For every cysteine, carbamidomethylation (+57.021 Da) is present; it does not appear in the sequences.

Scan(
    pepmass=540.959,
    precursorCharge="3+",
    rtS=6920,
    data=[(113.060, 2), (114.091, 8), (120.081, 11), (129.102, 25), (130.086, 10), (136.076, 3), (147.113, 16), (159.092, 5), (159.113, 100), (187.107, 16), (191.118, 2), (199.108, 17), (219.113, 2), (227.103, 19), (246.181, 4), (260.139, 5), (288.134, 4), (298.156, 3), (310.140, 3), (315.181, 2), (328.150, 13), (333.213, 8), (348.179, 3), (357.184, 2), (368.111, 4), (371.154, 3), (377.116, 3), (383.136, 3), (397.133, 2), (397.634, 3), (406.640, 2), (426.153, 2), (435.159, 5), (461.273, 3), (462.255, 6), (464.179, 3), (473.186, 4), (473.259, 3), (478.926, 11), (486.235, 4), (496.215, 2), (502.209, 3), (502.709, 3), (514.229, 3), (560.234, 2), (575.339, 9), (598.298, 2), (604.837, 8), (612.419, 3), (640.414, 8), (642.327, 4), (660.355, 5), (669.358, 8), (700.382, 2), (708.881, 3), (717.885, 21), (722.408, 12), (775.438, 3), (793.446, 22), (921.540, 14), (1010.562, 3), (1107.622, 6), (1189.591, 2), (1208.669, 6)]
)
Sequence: SVPETWKAFLESVK (very strong, 99%)
PTMs: none | Matched intensity: 81% | Bond coverage: 12 of 13 | From protein: Peripherin-2 (PRPH2, P17810) | Residues: 311-324 | Organism: Bos taurus | Observed mass: 1619.855 Da | Order not shown by the fragments: S1-V2
Interpreted peaks: 159.11 = a(2), 129.10 = y(1)-18, 793.45 = y(7), 717.89 = y(12)^2, 227.10 = int. PE, 199.11 = int. PE-28, 187.11 = b(2), 147.11 = y(1), 921.54 = y(8), 328.15 = int. PET, 722.41 = y(6), 120.08 = imm(F), 478.93 = y(12)^3, 130.09 = y(1)-17, 575.34 = y(5), 669.36 = y(11)^2, 604.84 = y(10)^2, 333.21 = y(3), 1208.67 = y(10), 1107.62 = y(9), 462.26 = y(4), 260.14 = int. TW-28, 159.09 = imm(W), 660.36 = y(11)-18^2, 246.18 = y(2), 642.33 = int. PETWK, 288.13 = int. TW, 310.14 = int. PET-18, 461.27 = y(8)^2, 514.23 = int. PETW, 708.88 = y(12)-18^2, 775.44 = y(7)-18, 315.18 = int. WK, 219.11 = int. AF, 191.12 = int. AF-28

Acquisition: The sample is from Bos taurus. Recorded for this sample: material: rod outer segment membranes. Digestion: trypsin. Fragment spectra were generated by HCD and measured on Orbitrap Exploris 480.